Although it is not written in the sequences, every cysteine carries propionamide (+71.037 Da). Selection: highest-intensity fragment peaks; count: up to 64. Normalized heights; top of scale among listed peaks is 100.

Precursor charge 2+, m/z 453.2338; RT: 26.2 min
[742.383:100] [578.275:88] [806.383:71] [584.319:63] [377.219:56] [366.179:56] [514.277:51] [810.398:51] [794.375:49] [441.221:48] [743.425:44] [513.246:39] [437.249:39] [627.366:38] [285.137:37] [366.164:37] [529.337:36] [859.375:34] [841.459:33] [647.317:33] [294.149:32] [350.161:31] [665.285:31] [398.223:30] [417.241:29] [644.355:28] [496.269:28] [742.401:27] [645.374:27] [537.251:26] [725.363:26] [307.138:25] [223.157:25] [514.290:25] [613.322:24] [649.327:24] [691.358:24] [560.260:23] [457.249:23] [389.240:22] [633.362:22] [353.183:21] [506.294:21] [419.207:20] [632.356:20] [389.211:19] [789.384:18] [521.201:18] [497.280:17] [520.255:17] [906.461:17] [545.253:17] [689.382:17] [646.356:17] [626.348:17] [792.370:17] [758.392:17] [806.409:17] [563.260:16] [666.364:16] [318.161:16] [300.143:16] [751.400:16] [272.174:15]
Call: VDLHFM[+15.9949]K
Confidence: highly likely, 90%
PTMs: oxidation on M6; Molecular formula: C41H64N10O11S; Theoretical neutral mass: 904.4477 Da; Mass error: +5.9 ppm; Share of listed intensity explained: 25%; Order not fixed by the main ion series: M6-K7
Assigned peaks:
[742.383:100][y6-CH4SO] [578.275:88][y4] [806.383:71][y6] [584.319:63][n/a] [377.219:56][y3-CH4SO] [366.179:56][n/a] [514.277:51][y4-CH4SO] [810.398:51][n/a] [794.375:49][n/a] [441.221:48][y3] [743.425:44][n/a] [513.246:39][n/a] [437.249:39][n/a] [627.366:38][n/a] [285.137:37][n/a] [366.164:37][n/a] [529.337:36][n/a] [859.375:34][n/a] [841.459:33][n/a] [647.317:33][n/a] [294.149:32][y2] [350.161:31][n/a] [665.285:31][n/a] [398.223:30][n/a] [417.241:29][n/a] [644.355:28][n/a] [496.269:28][n/a] [742.401:27][n/a] [645.374:27][n/a] [537.251:26][n/a] [725.363:26][n/a] [307.138:25][n/a] [223.157:25][n/a] [514.290:25][n/a] [613.322:24][n/a] [649.327:24][n/a] [691.358:24][y5] [560.260:23][y4-H2O] [457.249:23][n/a] [389.240:22][n/a] [633.362:22][n/a] [353.183:21][n/a] [506.294:21][n/a] [419.207:20][n/a] [632.356:20][n/a] [389.211:19][n/a] [789.384:18][n/a] [521.201:18][n/a] [497.280:17][n/a] [520.255:17][n/a] [906.461:17][n/a] [545.253:17][n/a] [689.382:17][n/a] [646.356:17][n/a] [626.348:17][n/a] [792.370:17][n/a] [758.392:17][n/a] [806.409:17][n/a] [563.260:16][n/a] [666.364:16][n/a] [318.161:16][n/a] [300.143:16][n/a] [751.400:16][n/a] [272.174:15][n/a]

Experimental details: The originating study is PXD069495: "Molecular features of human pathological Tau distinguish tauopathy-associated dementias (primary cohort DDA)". The sample under study is from Homo sapiens. Conditions of this sample: material: cerebral cortex; clinical group: chronic traumatic encephalopathy; extract: sarkosyl-insoluble fraction. Enzymatic digestion was performed using trypsin. The mass spectrometer was timsTOF Pro.